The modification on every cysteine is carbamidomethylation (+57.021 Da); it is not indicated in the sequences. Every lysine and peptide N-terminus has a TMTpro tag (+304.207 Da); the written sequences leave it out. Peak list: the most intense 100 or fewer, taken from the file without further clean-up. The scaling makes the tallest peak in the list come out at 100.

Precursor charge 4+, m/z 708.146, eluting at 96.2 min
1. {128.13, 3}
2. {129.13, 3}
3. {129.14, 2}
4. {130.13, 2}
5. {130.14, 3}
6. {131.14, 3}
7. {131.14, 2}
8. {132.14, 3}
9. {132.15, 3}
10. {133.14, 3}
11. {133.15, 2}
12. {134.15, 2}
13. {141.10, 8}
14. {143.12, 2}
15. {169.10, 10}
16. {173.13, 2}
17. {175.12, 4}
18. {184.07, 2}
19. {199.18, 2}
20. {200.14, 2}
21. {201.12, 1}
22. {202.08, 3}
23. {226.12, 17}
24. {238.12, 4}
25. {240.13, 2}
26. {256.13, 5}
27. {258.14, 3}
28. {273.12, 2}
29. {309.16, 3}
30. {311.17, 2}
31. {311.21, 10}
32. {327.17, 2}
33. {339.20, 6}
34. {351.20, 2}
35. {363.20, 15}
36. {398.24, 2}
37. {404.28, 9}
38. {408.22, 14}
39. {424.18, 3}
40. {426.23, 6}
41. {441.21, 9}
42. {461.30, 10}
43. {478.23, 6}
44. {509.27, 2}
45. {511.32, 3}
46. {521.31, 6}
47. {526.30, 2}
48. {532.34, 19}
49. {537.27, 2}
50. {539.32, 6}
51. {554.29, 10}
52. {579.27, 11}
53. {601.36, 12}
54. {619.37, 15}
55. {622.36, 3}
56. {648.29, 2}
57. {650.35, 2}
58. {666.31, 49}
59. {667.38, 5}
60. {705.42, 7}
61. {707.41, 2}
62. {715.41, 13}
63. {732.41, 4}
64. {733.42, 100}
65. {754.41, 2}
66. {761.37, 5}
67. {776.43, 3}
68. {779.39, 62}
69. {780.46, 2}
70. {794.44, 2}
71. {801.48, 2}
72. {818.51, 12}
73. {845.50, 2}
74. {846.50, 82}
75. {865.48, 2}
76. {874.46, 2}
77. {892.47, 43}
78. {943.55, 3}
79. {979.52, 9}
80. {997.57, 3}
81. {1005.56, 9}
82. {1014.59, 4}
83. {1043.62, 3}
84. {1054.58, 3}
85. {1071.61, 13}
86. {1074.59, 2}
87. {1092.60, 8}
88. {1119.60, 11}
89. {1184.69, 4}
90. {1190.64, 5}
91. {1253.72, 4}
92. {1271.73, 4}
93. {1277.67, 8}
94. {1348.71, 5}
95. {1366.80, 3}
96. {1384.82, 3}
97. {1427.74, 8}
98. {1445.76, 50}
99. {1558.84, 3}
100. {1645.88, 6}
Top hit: VGASNLPAGISLPASANLLLSTDSTR
Confidence: 99%
Modifications: only the fixed ones; Elemental formula: C116[13C]7H210N32[15N]2O41; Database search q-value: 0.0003; Neutral mass: 2828.555 Da; Residues the ladder does not order: S24-T25
Peak identities: 733.42: b5, 846.50: b6, 779.39: y7, 1445.76: y14, 666.31: y6, 892.47: y8, 532.34: b3, 226.12: int(PAG), 619.37: b4, 363.20: y3, 1071.61: b9, 715.41: b5-H2O, 818.51: a6, 601.36: b4-H2O, 1119.60: y10, 579.27: y5, 169.10: int(PA), 554.29: int(PASANL), 461.30: b2, 1005.56: y9, 404.28: b1, 441.21: int(PASAN), 1277.67: y12, 1427.74: y14-H2O, 141.10: int(PA-CO), 705.42: a5, 426.23: int(PAGIS), 339.20: int(LPAG), 539.32: int(PAGISL), 1645.88: y16, 478.23: y4, 1190.64: y11, 1348.71: y13, 256.13: int(PAS), 761.37: y7-H2O, 175.12: y1, 1014.59: b8, 238.12: int(PAS-H2O), 1253.72: b11-H2O, 1184.69: b10, 1271.73: b11, 1366.80: b12-H2O, 258.14: int(GIS), 131.14: reporter ion, 1384.82: b12, 202.08: int(SN), 128.13: reporter ion, 943.55: b7, 1558.84: y15, 129.13: reporter ion, 132.14: reporter ion, 132.15: reporter ion, 133.14: reporter ion, 130.14: reporter ion, 1043.62: a9, 1054.58: b9-NH3, 997.57: b8-NH3, 273.12: int(ASN), 327.17: int(PASA), 133.15: reporter ion, 129.14: reporter ion, 131.14: reporter ion, 874.46: y8-H2O, 130.13: reporter ion, 134.15: reporter ion, 240.13: int(GIS-H2O), 184.07: int(SN-H2O), 173.13: int(IS-CO), 648.29: y6-H2O, 201.12: int(IS)

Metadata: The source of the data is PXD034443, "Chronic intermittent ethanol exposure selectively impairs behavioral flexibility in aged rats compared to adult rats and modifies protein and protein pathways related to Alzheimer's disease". Organism(s): Rattus norvegicus. Experimental condition: material: hippocampus; time: aged (70 weeks old at start); tmt mix: ethanol gavage and water gavage rats; fraction: 13. Digestion enzyme: trypsin. Instrument of acquisition: Q Exactive HF.